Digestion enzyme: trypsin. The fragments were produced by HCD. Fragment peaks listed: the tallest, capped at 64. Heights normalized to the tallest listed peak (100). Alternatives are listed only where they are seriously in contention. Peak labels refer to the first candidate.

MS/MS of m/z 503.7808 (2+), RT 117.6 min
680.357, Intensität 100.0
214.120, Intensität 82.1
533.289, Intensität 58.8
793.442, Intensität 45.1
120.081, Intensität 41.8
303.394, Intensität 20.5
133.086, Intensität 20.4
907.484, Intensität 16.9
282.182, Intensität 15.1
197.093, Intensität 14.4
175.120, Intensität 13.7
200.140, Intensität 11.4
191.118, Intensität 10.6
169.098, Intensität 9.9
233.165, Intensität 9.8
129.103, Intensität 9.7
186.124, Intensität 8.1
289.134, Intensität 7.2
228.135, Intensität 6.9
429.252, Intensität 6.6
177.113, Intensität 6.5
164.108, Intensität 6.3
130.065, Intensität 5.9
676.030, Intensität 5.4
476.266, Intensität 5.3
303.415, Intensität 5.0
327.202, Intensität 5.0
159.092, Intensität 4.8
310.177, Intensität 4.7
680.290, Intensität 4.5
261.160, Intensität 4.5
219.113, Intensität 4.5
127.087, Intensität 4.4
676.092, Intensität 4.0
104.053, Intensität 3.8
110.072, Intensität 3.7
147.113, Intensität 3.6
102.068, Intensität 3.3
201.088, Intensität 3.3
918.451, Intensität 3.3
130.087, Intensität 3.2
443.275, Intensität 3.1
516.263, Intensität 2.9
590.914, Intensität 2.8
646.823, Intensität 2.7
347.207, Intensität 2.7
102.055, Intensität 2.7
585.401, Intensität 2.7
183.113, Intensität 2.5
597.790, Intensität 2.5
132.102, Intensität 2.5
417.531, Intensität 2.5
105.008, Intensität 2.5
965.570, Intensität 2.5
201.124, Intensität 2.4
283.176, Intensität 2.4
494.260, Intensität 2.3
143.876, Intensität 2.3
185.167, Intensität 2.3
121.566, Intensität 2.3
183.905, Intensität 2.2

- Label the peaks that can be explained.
  175.120,y1
476.266,y4
533.289,y5
680.357,y6
793.442,y7
907.484,y8
214.120,b2
327.202,b3
289.134,y2-NH3
516.263,y5-NH3
197.093,b2-NH3
310.177,b3-NH3
186.124,a2
200.140,int. NI-CO
228.135,int. NI
233.165,int. IF-CO
261.160,int. IF
104.053,immonium M
120.081,immonium F

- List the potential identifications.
  1. VNIFGGIMR, secure

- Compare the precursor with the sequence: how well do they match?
  Against the calculated m/z of 503.7788, the error is +4.0 ppm.